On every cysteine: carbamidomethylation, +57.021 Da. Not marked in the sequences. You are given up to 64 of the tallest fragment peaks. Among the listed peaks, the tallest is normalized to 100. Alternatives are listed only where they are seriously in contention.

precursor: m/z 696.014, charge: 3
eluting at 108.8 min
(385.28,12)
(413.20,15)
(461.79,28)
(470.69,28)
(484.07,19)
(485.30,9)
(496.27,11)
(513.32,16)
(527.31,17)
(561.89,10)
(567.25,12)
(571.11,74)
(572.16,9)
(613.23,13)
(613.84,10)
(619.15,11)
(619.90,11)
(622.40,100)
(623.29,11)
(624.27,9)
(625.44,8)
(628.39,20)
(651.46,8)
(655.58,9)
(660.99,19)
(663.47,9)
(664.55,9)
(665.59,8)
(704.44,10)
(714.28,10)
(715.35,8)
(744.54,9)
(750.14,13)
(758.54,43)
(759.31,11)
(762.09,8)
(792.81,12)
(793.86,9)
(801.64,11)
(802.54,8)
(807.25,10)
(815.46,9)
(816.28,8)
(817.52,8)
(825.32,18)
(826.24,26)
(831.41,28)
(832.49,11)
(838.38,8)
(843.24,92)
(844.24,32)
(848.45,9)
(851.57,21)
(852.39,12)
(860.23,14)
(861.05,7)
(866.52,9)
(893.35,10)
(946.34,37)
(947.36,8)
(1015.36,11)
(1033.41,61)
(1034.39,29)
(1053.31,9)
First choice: QFHETAEPISDFLSVTEK[+8.0142], 99%
Modifications: a heavy SILAC label on K18
Monoisotopic mass: 2085.0146 Da
Bonds covered: 10 of 17
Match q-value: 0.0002
Source protein: Microtubule-actin cross-linking factor 1, isoforms 6/7 (MACF1, O94854)
Protein's organism: Homo sapiens
Observed mass: 2085.020 Da
Stretches of unproven order: Q1-H3, E4-A6, F12-L13, T16-K18
Fragment assignments: 385.28 y3 or a3, 413.20 b3, 470.69 b8++, 484.07 y4, 527.31 b9++, 571.11 y5, 572.16 y5 isotope, 622.40 y11++, 628.39 b11++, 714.28 b6, 758.54 b13++, 825.32 b7-H2O, 826.24 b7-NH3, 831.41 y7, 832.49 y7 isotope, 843.24 b7, 844.24 b7 isotope, 851.57 b15++, 946.34 y8, 947.36 y8 isotope, 1033.41 y9, 1034.39 y9 isotope, 1053.31 b9

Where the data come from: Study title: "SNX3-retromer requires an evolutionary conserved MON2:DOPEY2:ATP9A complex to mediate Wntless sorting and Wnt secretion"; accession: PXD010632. The sample material stems from Homo sapiens. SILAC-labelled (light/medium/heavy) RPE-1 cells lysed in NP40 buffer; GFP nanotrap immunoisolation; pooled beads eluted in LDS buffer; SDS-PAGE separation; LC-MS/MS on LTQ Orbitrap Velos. The digestion used trypsin. Spectra from LTQ Orbitrap Velos, fragmentation method CID. Fragments were measured at unit resolution, so match them within 0.5 m/z.